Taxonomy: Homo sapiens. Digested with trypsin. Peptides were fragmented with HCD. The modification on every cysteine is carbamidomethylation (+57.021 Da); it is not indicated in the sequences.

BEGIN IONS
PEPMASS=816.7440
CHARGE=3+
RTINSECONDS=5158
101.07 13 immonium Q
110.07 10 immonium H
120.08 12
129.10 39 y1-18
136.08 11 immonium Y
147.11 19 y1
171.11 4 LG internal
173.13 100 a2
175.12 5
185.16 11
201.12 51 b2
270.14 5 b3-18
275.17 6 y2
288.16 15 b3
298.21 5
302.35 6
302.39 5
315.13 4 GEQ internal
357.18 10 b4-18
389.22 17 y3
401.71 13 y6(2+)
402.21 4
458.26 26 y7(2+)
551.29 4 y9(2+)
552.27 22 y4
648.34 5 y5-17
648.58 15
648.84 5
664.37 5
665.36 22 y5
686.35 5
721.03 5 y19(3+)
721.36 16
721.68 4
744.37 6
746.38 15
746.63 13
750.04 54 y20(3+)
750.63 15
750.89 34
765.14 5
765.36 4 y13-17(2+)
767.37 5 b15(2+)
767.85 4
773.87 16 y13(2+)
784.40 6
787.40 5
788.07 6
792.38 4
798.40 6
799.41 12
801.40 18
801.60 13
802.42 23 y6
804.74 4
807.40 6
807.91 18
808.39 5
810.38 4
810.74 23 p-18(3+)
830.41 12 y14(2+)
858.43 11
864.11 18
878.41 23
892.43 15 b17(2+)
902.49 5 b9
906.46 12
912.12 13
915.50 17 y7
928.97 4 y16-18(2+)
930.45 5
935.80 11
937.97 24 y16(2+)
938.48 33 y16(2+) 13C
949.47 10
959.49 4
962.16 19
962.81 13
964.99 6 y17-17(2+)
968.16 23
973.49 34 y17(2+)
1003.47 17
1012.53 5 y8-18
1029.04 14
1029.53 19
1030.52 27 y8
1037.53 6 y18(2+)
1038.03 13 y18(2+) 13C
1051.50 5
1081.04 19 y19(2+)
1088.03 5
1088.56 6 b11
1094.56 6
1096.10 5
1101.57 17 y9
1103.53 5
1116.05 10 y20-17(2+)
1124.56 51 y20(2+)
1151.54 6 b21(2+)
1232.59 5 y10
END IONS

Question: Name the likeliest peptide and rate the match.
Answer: {"SLSSQASKLGEQMADLHLYNQK": "near certain"}